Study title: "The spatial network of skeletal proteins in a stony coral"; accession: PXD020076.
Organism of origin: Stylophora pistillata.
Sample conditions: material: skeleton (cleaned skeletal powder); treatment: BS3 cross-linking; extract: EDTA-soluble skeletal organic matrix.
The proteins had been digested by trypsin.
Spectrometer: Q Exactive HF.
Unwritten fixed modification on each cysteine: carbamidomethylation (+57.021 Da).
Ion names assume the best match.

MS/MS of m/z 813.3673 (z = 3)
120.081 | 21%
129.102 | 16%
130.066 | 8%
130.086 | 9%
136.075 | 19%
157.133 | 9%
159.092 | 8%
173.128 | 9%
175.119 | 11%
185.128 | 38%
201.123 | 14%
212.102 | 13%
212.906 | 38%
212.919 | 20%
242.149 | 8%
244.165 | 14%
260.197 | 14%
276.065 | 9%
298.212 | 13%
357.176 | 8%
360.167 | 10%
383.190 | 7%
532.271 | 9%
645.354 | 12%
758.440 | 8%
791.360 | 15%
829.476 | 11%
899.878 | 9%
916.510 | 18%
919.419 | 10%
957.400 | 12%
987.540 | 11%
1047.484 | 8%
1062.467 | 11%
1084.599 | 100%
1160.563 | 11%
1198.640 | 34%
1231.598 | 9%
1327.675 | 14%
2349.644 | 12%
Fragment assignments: 360.17 y3+ | 791.36 y6+ | 919.42 y7+ | 1047.48 y8+ | 1160.56 y9+ | 1231.60 y10+ | 899.88 y14++ | 957.40 y15++ | 1062.47 y17++ | 201.12 b2+ | 173.13 a2+ | 212.10 int GGP | 383.19 int GPLD | 120.08 Imm-F | 136.08 Imm-Y
Peptide candidates:
  LSGGPLDCDEYALQQFHFHFG (firm, 99%)
Calculated mass: 2437.0797 Da
Precursor mass error: +0.1 ppm
Neutral mass: 2437.080 Da
Cleavage: one end was not made by the enzyme